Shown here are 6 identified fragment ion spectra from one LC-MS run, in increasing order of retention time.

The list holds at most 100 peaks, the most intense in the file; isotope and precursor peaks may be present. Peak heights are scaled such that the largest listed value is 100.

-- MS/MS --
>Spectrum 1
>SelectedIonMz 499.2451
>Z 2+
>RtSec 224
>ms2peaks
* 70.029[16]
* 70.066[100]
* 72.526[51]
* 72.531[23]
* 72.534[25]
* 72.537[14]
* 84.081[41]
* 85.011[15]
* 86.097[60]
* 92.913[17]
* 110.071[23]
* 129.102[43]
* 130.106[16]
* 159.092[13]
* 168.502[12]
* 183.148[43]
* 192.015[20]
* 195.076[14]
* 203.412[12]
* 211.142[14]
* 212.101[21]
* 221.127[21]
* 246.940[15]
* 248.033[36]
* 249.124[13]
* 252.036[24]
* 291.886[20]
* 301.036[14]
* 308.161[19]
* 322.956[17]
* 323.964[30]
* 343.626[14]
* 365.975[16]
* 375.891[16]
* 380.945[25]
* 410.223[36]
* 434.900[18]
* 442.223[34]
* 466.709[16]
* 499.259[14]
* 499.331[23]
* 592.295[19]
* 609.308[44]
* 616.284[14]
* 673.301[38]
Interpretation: NPLGNHM[Oxidation]AK
Match confidence: 99%
Competing matches: none close
Mods: oxidation on M7
Molecular formula: C41H68N14O13S
Share of listed intensity explained: 40%
Organism: Nitrospira moscoviensis
Stretches of unproven order: N5-K9
Labelled peaks: P immonium 70.07, K-NH3 immonium 84.08, L/I immonium 86.10, H immonium 110.07, y1-H2O 129.10, b2-NH3 195.08, b2 212.10, b3-NH3 308.16, y8++ 442.22, y6-CH4SO 609.31, y5 616.28, y6 673.30

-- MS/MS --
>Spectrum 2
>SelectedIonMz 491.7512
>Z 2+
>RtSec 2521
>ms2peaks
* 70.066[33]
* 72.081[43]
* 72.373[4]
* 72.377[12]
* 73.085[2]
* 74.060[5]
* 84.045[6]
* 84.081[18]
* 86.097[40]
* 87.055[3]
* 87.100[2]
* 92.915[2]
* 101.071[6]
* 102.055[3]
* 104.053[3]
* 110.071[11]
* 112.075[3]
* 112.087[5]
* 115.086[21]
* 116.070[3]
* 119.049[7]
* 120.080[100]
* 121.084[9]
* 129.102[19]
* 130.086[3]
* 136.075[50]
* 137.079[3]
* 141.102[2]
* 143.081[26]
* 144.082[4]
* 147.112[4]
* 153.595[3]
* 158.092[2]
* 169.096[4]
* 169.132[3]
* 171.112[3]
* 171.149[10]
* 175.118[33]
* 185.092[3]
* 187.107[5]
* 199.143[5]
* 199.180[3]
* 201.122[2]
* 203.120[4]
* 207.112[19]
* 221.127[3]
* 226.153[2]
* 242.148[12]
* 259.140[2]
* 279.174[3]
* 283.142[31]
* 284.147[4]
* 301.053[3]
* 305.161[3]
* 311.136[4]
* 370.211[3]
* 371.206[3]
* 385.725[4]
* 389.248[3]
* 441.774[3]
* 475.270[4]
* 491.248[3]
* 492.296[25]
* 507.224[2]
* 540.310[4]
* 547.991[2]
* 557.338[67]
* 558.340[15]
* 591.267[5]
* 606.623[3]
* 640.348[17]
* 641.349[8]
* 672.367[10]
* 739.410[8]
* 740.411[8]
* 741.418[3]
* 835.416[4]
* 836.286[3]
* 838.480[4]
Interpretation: FYDPALTR
Match confidence: 99%
Competing matches: none close
Mods: none
Molecular formula: C46H67N11O13
Share of listed intensity explained: 53%
Organism: Nitrospira moscoviensis
Stretches of unproven order: P4-A5, L6-T7
Labelled peaks: P immonium 70.07, T immonium 74.06, L/I immonium 86.10, L/I immonium iso1 87.10, R-NH3 immonium 112.09, F immonium 120.08, F immonium iso1 121.08, Y immonium 136.08, Y immonium iso1 137.08, internal PA-CO 141.10, y1-NH3 158.09, internal PA 169.10, y1 175.12, y2-NH3 259.14, y5++ 279.17, a2 283.14, a2 iso1 284.15, b2 311.14, y3 389.25, y5-NH3 540.31, y5 557.34, y5 iso1 558.34, y6 672.37, y7 835.42

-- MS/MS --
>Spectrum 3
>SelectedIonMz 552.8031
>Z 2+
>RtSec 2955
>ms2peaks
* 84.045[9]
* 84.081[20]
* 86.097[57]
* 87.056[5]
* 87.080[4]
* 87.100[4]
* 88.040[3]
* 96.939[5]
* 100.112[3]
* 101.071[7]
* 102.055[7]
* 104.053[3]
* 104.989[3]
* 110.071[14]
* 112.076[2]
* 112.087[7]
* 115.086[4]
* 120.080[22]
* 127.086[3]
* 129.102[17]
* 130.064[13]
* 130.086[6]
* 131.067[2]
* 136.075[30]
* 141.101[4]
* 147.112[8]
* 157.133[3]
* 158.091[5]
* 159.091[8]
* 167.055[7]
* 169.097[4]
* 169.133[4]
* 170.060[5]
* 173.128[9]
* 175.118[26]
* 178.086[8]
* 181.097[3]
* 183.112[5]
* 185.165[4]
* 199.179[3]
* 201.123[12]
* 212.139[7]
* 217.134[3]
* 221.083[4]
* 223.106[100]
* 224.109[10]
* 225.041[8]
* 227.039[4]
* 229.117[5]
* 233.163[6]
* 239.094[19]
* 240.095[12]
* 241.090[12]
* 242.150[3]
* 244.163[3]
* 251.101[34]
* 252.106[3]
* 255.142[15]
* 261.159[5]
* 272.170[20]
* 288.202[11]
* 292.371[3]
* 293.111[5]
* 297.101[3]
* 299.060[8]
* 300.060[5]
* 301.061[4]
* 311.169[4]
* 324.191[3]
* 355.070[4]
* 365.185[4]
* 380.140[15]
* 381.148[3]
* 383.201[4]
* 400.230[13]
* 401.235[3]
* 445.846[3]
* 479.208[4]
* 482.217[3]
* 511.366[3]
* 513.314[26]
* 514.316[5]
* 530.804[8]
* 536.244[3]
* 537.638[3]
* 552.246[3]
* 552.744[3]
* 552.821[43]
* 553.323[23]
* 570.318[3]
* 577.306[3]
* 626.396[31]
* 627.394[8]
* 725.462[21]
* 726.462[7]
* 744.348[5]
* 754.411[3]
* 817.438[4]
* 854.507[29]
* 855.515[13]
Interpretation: SYEVLLQPR
Match confidence: 99%
Competing matches: none close
Mods: none
Molecular formula: C50H81N13O15
Share of listed intensity explained: 54%
Organism: Nitrospira moscoviensis
Stretches of unproven order: S1-Y2
Labelled peaks: E-H2O immonium 84.05, L/I immonium 86.10, L/I immonium iso1 87.10, Q immonium 101.07, E immonium 102.06, R-NH3 immonium 112.09, Y immonium 136.08, y1-NH3 158.09, y1 175.12, internal EV-CO 201.12, a2 223.11, a2 iso1 224.11, internal EV 229.12, internal LQ 242.15, b2 251.10, b2 iso1 252.11, y2-NH3 255.14, y2 272.17, internal YE 293.11, b3 380.14, y3-NH3 383.20, y3 400.23, y3 iso1 401.24, b4 479.21, y4 513.31, y4 iso1 514.32, y5 626.40, y5 iso1 627.39, y6 725.46, y6 iso1 726.46, y7 854.51, y7 iso1 855.52

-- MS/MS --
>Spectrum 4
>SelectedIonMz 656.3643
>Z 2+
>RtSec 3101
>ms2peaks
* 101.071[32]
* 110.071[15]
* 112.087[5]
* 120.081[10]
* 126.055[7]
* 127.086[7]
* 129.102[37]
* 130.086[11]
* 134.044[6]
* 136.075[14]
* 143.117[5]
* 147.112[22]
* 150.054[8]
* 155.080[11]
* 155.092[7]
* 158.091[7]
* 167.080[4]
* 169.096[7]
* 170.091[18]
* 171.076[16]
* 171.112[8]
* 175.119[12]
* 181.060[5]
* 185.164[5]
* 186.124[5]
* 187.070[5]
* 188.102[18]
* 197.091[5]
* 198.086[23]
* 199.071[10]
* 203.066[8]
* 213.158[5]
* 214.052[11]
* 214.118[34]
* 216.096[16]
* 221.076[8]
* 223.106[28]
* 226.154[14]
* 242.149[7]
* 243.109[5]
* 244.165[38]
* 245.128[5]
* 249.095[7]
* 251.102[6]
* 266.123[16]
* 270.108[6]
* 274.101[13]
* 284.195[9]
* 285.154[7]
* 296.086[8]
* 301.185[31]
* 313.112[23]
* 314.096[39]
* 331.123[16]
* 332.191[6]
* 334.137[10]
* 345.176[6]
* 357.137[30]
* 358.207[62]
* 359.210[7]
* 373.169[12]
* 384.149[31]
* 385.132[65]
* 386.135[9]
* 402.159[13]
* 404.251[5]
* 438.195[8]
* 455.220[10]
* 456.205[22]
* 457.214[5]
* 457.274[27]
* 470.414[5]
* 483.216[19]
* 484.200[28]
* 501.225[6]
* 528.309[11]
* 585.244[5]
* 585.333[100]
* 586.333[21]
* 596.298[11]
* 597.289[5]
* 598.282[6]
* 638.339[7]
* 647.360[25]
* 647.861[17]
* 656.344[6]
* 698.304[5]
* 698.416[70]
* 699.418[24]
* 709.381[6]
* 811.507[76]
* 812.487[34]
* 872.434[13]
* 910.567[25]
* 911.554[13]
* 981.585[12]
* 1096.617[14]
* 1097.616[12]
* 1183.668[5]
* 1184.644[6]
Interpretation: QSDAVLLGAVGGPK
Match confidence: 99%
Competing matches: none close
Mods: none
Molecular formula: C57H98N16O19
Share of listed intensity explained: 70%
Organism: Nitrospira moscoviensis
Stretches of unproven order: none
Labelled peaks: a1 101.07, internal GP-CO 127.09, y1-H2O 129.10, y1-NH3 130.09, internal AV-CO 143.12, y1 147.11, internal GP 155.08, internal AV 171.11, internal VL-CO 185.16, internal DA 187.07, a2 188.10, b2-H2O 198.09, b2-NH3 199.07, internal SD 203.07, internal VL 213.16, internal VGG 214.12, b2 216.10, y2-H2O 226.15, internal LGA 242.15, y2 244.17, internal SDA 274.10, internal AVL 284.20, internal GAVG 285.15, y3 301.19, b3-H2O 313.11, b3-NH3 314.10, b3 331.12, y4 358.21, y4 iso1 359.21, internal SDAV 373.17, b4-H2O 384.15, b4-NH3 385.13, b4-NH3 iso1 386.14, b4 402.16, y5 457.27, b5-H2O 483.22, b5-NH3 484.20, b5 501.23, y6 528.31, y7 585.33, y7 iso1 586.33, b6-H2O 596.30, b6-NH3 597.29, precursor-H2O++ 647.36, precursor-H2O++ iso1 647.86, y8 698.42, y8 iso1 699.42, b7-H2O 709.38, y9 811.51, y10 910.57, y13 1183.67

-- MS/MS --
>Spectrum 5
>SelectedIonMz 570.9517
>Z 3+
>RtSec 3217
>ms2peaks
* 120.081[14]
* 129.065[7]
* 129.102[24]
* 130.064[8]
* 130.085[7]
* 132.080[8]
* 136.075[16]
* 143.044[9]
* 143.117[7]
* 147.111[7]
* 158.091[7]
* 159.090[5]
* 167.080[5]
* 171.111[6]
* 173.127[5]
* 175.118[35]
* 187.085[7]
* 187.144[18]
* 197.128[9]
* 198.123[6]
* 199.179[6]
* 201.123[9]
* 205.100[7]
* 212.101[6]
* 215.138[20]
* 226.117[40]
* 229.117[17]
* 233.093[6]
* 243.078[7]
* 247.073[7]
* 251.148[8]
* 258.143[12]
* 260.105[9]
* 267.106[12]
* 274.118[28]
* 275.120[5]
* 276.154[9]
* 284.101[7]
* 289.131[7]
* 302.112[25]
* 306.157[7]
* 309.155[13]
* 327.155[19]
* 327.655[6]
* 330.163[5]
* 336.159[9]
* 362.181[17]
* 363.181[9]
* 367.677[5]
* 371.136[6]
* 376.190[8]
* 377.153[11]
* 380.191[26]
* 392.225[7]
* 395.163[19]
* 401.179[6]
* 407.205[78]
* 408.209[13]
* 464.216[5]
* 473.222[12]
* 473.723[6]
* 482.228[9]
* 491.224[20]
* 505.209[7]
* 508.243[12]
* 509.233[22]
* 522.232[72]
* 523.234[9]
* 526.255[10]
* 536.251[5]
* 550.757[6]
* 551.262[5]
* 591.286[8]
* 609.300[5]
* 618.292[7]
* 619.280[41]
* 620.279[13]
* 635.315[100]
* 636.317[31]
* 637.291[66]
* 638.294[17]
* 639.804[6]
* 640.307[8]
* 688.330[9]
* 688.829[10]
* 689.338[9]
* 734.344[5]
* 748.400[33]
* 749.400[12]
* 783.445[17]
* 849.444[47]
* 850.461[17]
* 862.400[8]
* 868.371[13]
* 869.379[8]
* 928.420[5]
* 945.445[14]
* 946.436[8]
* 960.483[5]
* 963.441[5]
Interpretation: EIHEQPQTILDTMR
Match confidence: 99%
Competing matches: none close
Mods: none
Molecular formula: C72H119N21O25S
Share of listed intensity explained: 65%
Organism: Nitrospira moscoviensis
Stretches of unproven order: E1-H3
Labelled peaks: y1-NH3 158.09, y1 175.12, internal QP-CO 198.12, internal LD-CO 201.12, internal TM-CO 205.10, a2 215.14, internal QP 226.12, internal LD 229.12, internal TM 233.09, internal IH 251.15, internal HE 267.11, y2-NH3 289.13, y2 306.16, y5-H2O++ 309.16, internal LDT 330.16, b3-H2O 362.18, b3-H2O iso1 363.18, b6++ 367.68, internal HEQ-H2O 377.15, b3 380.19, internal HEQ 395.16, y3 407.21, y3 iso1 408.21, b8-H2O++ 473.22, b8-H2O++ iso1 473.72, b8++ 482.23, b4-H2O 491.22, y4-NH3 505.21, b4 509.23, y4 522.23, y4 iso1 523.23, a5 609.30, y5-NH3 618.29, b5-H2O 619.28, b5-H2O iso1 620.28, y5 635.32, y5 iso1 636.32, b5 637.29, b5 iso1 638.29, b6 734.34, y6 748.40, y6 iso1 749.40, y7 849.44, b7 862.40, b8-H2O 945.45, y8-NH3 960.48, b8 963.44

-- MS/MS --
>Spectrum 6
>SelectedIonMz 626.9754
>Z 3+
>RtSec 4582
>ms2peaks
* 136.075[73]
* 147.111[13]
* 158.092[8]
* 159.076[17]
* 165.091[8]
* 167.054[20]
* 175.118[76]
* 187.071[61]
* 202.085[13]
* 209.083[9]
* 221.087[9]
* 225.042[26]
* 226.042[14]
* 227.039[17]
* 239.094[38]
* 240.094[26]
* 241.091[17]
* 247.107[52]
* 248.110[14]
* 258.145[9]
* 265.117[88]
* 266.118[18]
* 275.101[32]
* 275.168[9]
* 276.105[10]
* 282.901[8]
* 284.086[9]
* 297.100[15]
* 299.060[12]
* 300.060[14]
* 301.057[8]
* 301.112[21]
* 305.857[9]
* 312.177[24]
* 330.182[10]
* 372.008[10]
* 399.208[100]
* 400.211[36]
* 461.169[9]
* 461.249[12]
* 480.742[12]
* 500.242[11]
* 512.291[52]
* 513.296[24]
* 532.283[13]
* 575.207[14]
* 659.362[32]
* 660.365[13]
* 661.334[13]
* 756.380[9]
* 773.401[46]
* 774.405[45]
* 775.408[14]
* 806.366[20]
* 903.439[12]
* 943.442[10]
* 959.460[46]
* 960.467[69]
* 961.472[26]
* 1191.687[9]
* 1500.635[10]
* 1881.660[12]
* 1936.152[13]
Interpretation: KQSDEAFLGEIEAWQK
Match confidence: 90%
Competing matches: none close
Mods: none
Molecular formula: C84H127N21O28
Share of listed intensity explained: 18%
Organism: Nitrospira moscoviensis
Stretches of unproven order: K1-F7, E10-I11
Labelled peaks: y1 147.11, y2-NH3 258.15, y2 275.17, y3 461.25, y8++ 480.74, y4 532.28, y5 661.33, b7 806.37, y7 903.44, y8-NH3 943.44, b9-NH3 959.46, y8 960.47, y8 iso1 961.47

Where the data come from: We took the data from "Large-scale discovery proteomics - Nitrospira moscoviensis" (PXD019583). The sample was taken from Nitrospira moscoviensis. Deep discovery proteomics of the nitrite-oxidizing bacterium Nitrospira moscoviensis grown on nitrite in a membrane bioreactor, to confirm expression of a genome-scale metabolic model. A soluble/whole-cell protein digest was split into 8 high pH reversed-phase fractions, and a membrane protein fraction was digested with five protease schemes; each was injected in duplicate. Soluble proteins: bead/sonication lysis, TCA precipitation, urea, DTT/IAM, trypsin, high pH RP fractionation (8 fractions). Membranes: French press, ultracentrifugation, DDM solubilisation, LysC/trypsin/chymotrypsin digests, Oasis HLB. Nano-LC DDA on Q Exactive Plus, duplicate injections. Recorded for this sample: run type: fraction series; strain: M-1; genome: NZ_CP011801.1; material: cells; medium: NOB mineral salts medium with nitrite; setting: membrane bioreactor, steady state; extract: soluble protein fraction, high pH reversed-phase fractionated; fraction: high pH fraction 4. Cleaved with trypsin.